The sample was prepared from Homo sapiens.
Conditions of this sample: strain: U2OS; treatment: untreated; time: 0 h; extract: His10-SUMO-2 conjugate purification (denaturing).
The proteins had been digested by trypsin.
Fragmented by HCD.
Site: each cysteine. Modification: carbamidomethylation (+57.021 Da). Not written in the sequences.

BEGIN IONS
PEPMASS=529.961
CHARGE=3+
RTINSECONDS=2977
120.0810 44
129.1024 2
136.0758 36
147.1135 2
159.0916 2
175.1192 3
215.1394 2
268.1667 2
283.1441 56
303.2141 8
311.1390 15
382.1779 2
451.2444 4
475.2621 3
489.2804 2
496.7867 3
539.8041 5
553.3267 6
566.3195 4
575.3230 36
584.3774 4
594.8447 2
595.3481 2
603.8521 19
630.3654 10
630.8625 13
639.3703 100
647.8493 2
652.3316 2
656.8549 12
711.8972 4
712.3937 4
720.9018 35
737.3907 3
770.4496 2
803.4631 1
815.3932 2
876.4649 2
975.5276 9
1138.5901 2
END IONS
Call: FYATLVRYVGDRK, probability 0.99
PTMs: none
Formula: C74H114N20O19
Calculated mass: 1586.8569 Da
Bonds covered: 9 of 12
Species: Homo sapiens
Observed mass: 1586.861 Da
Ions assigned: 147.11 [y1 +K]; 303.21 [y2 +R]; 475.26 [y4 +GD]; 737.39 [y6 +YV]; 496.79 [y8^2 +VR]; 553.33 [y9^2 +L]; 603.85 [y10^2 +T]; 639.37 [y11^2 +A]; 720.90 [y12^2 +Y]; 311.14 [b2 +FY]; 382.18 [b3 +A]; 129.10 [y1-H2O]; 876.46 [y7-NH3]; 594.84 [y10-H2O^2]; 630.37 [y11-H2O^2]; 630.86 [y11-NH3^2]; 711.90 [y12-H2O^2]; 712.39 [y12-NH3^2]; 283.14 [a2]; 215.14 [int. TL]; 120.08 [immonium F]; 136.08 [immonium Y]; 595.35 [y10-H2O^2 iso1]